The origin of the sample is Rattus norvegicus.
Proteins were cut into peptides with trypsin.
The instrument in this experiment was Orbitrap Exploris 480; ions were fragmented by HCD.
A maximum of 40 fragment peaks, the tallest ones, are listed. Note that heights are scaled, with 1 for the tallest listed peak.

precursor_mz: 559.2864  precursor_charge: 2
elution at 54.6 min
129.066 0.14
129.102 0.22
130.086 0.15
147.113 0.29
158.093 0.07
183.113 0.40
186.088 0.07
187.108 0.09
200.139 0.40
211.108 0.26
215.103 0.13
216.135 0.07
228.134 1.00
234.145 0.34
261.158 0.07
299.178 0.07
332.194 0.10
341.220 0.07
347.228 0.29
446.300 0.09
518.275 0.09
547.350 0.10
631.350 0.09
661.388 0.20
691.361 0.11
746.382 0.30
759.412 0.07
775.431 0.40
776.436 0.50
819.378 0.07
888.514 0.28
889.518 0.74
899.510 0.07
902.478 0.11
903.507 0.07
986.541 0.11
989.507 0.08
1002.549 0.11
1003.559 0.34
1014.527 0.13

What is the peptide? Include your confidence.
GASGVDLWANK
Confidence: 99%
Runners-up: none

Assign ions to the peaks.
129.066 b2, 129.102 y1-H2O, 130.086 y1-NH3, 147.113 y1, 261.158 y2, 332.194 y3, 518.275 y4, 631.350 y5, 746.382 y6, 902.478 y8, 989.507 y9
Probably co-isolated: LNLNNTVLSK (2+, m/z 558.32): 228.134 b2, 234.145 y2, 341.220 b3, 347.228 y3, 446.300 y4, 547.350 y5, 661.388 y6, 775.431 y7, 888.514 y8